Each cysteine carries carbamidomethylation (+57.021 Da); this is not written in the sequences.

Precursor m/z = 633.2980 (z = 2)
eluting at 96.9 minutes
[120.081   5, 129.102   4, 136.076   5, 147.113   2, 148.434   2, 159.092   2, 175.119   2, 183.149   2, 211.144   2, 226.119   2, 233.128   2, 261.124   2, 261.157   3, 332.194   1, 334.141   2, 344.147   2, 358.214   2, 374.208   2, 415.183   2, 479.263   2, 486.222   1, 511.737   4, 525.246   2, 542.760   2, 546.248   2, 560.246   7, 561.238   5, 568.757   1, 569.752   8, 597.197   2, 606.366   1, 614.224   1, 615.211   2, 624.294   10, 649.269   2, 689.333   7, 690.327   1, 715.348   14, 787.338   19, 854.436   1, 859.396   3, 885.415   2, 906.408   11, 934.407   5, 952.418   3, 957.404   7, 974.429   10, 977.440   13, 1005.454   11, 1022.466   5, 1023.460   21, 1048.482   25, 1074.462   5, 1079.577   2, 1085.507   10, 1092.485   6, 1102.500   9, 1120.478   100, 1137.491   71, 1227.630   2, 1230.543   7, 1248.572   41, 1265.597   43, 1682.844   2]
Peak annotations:
  147.11 y1
  261.16 y2
  332.19 y3
  479.26 y4
  261.12 b2
  374.21 b3
  787.34 b6
  934.41 b7
  129.10 y1-H2O
  614.22 y5-H2O
  615.21 y5-NH3
  1085.51 y9-NH3
  542.76 y9-H2O^2
  233.13 a2
  906.41 a7
  624.29 parent-H2O^2
  1265.60 parent
  120.08 immonium F
  136.08 immonium Y
Potential peptides:
#1 YPLFLDFANK, carrying a calcium ion in place of two protons (+37.947 Da) at an undetermined site 0.75

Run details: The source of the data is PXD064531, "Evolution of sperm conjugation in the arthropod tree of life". Conditions of this sample: organism: Cuerna striata; material: spermatostyles (pooled from several males); extract: SDS-PAGE gel slice, in-gel tryptic digest; fraction: gel slice 3. The peptides come from proteins digested with trypsin. Acquisition was done on Orbitrap Fusion Lumos.